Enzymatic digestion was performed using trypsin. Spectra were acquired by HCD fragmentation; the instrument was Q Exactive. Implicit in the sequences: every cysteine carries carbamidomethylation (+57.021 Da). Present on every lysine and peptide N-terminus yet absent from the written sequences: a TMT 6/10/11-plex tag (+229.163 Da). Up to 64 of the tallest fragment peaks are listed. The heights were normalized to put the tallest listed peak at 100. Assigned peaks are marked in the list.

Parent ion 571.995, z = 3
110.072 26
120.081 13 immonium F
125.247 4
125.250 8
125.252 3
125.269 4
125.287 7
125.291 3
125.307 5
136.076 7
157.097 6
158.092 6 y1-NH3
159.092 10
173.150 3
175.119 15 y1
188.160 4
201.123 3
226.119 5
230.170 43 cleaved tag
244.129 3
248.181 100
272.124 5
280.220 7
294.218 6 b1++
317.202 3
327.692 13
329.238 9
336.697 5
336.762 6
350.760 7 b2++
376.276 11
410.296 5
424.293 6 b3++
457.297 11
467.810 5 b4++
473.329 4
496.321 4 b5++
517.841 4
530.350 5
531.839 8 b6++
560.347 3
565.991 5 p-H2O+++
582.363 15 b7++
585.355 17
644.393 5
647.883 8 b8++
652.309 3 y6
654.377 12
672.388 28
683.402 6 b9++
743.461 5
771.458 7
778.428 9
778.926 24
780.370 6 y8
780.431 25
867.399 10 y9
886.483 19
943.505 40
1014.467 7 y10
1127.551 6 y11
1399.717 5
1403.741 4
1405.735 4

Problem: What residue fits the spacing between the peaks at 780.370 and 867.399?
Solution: The match is serine (S): gap 87.029, residue mass 87.032.

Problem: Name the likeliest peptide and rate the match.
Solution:
- KLFSGATMASSR 99%